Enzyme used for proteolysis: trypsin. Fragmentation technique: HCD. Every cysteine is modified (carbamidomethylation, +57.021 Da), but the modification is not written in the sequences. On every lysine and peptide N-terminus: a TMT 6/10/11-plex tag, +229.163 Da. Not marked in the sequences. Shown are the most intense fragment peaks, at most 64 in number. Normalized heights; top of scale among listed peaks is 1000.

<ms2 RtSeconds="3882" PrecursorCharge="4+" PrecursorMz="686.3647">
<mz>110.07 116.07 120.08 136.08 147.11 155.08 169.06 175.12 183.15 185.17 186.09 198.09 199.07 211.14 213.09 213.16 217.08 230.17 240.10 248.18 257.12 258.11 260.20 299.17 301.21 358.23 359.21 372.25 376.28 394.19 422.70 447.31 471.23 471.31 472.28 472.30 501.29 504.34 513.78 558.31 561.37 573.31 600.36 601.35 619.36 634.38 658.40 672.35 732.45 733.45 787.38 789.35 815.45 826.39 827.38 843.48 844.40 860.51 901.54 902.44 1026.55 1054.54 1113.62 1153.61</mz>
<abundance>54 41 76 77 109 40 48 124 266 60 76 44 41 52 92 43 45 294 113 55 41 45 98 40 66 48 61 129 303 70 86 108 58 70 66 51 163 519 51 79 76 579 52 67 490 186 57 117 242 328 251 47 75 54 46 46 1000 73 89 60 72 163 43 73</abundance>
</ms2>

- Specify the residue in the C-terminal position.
  K = lysine.

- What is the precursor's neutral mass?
  Computed: 2741.430 Da. Method: (m/z − 1.00728) × 4.

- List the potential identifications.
  AAEGNDGPIVLGQSSEQQLDGAK, near certain, 99%

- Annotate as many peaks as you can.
  376.28 → y1
447.31 → y2
504.34 → y3
619.36 → y4
732.45 → y5
860.51 → y6
301.21 → b1
372.25 → b2
501.29 → b3
558.31 → b4
672.35 → b5
787.38 → b6
844.40 → b7
1054.54 → b9
1153.61 → b10
601.35 → y4-H2O
843.48 → y6-NH3
826.39 → b7-H2O
827.38 → b7-NH3
1026.55 → a9
155.08 → int(GP)
183.15 → int(PI-CO)
185.17 → int(IV-CO)
186.09 → int(GQ)
199.07 → int(SE-H2O)
211.14 → int(PI)
213.16 → int(IV)
217.08 → int(SE)
240.10 → int(EQ-H2O)
257.12 → int(QQ)
258.11 → int(EQ)
299.17 → int(LGQ)
230.17 → whole tag

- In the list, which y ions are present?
  y1, y2, y3, y4, y5 and y6.

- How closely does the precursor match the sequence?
  m/z calculated: 686.3632. Resulting error: +2.2 ppm.

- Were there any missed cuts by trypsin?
  Zero missed sites.

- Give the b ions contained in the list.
  b1, b2, b3, b4, b5, b6, b7, b9 and b10.